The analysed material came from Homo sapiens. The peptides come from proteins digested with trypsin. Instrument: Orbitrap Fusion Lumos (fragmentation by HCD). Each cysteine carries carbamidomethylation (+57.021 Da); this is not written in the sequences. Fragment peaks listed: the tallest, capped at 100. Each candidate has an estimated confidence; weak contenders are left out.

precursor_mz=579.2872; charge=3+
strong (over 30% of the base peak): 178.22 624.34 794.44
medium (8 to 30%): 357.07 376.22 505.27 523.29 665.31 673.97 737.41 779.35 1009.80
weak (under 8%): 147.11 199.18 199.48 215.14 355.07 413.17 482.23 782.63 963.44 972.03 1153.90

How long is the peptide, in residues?
Its length is 13 residues.

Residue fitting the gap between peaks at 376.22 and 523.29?
The observed gap, 147.07, agrees with the residue mass of phenylalanine (F), 147.07.

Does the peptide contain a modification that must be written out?
Yes (a diglycine remnant of ubiquitin on K2).

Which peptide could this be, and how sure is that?
YK(gg)VCNYGLTFTQK (confidence 99%)

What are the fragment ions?
147.11 -> y1 | 376.22 -> y3 | 523.29 -> y4 | 624.34 -> y5 | 737.41 -> y6 | 794.44 -> y7 | 505.27 -> b3 | 665.31 -> b4 | 779.35 -> b5 | 215.14 -> internal LT

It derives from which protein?
Non-selective voltage-gated ion channel VDAC3 (VDAC3, Q9Y277), residues 62 to 74.

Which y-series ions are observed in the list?
y1, y3, y4, y5, y6 and y7.